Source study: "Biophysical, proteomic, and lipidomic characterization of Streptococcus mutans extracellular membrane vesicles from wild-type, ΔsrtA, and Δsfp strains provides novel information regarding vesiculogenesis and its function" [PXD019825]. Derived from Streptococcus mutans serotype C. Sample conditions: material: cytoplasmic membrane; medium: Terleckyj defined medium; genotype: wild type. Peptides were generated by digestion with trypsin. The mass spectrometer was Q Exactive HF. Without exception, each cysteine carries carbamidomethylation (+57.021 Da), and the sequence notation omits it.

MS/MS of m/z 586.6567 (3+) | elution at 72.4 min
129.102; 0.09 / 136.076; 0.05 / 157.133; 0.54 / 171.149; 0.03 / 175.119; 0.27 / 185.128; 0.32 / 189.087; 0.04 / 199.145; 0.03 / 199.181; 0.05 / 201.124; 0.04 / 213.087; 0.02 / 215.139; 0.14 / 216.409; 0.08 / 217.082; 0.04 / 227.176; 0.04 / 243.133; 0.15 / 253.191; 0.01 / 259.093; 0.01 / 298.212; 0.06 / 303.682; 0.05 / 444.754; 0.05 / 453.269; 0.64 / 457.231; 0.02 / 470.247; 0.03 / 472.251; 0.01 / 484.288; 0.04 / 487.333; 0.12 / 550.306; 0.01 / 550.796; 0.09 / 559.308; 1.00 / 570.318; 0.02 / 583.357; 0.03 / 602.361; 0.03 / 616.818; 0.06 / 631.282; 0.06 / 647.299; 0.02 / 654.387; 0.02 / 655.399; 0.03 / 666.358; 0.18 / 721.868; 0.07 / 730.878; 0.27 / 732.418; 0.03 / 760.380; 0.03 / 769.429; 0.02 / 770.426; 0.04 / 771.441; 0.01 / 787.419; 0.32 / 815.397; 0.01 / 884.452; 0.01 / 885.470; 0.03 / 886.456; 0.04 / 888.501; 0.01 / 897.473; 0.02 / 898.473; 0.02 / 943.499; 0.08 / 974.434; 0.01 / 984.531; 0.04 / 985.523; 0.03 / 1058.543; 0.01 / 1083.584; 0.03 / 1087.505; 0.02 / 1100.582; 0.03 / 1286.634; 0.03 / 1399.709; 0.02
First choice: ALLEVDPDFRDALKR (0.99)
Modifications: none
Molecular formula: C78H128N22O24
Theoretical neutral mass: 1756.9472 Da
Error: +0.6 ppm
Bond coverage: 9 of 14
Source protein: Small ribosomal subunit protein uS9 (rpsI, Q8DW97)
Protein positions: 86-100
Ions assigned: 157.13 a(2), 175.12 y(1), 185.13 b(2), 199.18 internal LL-CO, 213.09 internal DP, 215.14 internal LE-CO, 227.18 internal LL, 243.13 internal LE, 298.21 b(3), 444.75 y(7)-NH3^2, 453.27 y(7)^2, 457.23 internal LEVD, 487.33 y(4), 550.31 y(9)-H2O^2, 550.80 y(9)-NH3^2, 559.31 y(9)^2, 602.36 y(5), 616.82 y(10)^2, 631.28 internal PDFRD, 666.36 y(11)^2, 721.87 y(12)-H2O^2, 730.88 y(12)^2, 787.42 y(13)^2, 888.50 y(7)-NH3, 1100.58 y(9)-NH3